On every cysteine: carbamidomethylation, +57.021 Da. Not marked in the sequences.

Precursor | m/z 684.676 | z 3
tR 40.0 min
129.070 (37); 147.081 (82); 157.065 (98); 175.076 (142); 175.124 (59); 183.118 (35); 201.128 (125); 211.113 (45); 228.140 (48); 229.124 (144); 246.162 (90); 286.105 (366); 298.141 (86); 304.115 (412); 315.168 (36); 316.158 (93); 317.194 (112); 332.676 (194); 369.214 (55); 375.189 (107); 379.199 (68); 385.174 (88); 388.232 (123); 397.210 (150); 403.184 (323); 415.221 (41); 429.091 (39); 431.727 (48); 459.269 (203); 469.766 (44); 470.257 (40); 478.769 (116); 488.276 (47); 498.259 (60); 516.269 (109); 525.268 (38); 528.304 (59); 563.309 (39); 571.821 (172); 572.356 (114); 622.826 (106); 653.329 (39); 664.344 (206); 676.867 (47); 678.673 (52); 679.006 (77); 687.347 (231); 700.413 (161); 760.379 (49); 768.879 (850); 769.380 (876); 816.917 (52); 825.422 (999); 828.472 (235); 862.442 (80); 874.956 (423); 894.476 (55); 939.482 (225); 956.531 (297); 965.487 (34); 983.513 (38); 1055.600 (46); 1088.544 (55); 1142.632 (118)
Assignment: SSEVLYERPQ[Deamidated]PTPAFSSR
Reliability: firm, 99%
Molecular formula: C90H138N24O31
Calculated monoisotopic mass: 2050.9960 Da
Bonds covered: 9 of 17
Protein match: Coiled-coil domain-containing protein 120 (CCDC120, Q96HB5)
Location: 393-410
Precursor neutral mass: 2051.006 Da
Order not shown by the fragments: P9-Q10, P11-T12, P13-R18
Assigned peaks:
129.070 (37) "n/a"; 147.081 (82) "n/a"; 157.065 (98) "n/a"; 175.076 (142) "n/a"; 175.124 (59) "n/a"; 183.118 (35) "n/a"; 201.128 (125) "n/a"; 211.113 (45) "n/a"; 228.140 (48) "n/a"; 229.124 (144) "n/a"; 246.162 (90) "n/a"; 286.105 (366) "b3-H2O"; 298.141 (86) "n/a"; 304.115 (412) "b3"; 315.168 (36) "n/a"; 316.158 (93) "n/a"; 317.194 (112) "n/a"; 332.676 (194) "y6++"; 369.214 (55) "n/a"; 375.189 (107) "a4"; 379.199 (68) "n/a"; 385.174 (88) "b4-H2O"; 388.232 (123) "n/a"; 397.210 (150) "n/a"; 403.184 (323) "b4"; 415.221 (41) "n/a"; 429.091 (39) "n/a"; 431.727 (48) "y8++"; 459.269 (203) "n/a"; 469.766 (44) "n/a"; 470.257 (40) "n/a"; 478.769 (116) "n/a"; 488.276 (47) "a5"; 498.259 (60) "b5-H2O"; 516.269 (109) "b5"; 525.268 (38) "n/a"; 528.304 (59) "n/a"; 563.309 (39) "n/a"; 571.821 (172) "n/a"; 572.356 (114) "n/a"; 622.826 (106) "y11++"; 653.329 (39) "n/a"; 664.344 (206) "y6"; 676.867 (47) "n/a"; 678.673 (52) "precursor-H2O+++"; 679.006 (77) "precursor-NH3+++"; 687.347 (231) "y12++"; 700.413 (161) "n/a"; 760.379 (49) "n/a"; 768.879 (850) "y13++"; 769.380 (876) "y13++ isotope"; 816.917 (52) "n/a"; 825.422 (999) "y14++"; 828.472 (235) "n/a"; 862.442 (80) "y8"; 874.956 (423) "y15++"; 894.476 (55) "n/a"; 939.482 (225) "y16++"; 956.531 (297) "n/a"; 965.487 (34) "n/a"; 983.513 (38) "n/a"; 1055.600 (46) "n/a"; 1088.544 (55) "y10"; 1142.632 (118) "n/a"

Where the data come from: The sample was sourced from Homo sapiens. Enzyme used for proteolysis: trypsin. MS/MS fragmentation: HCD.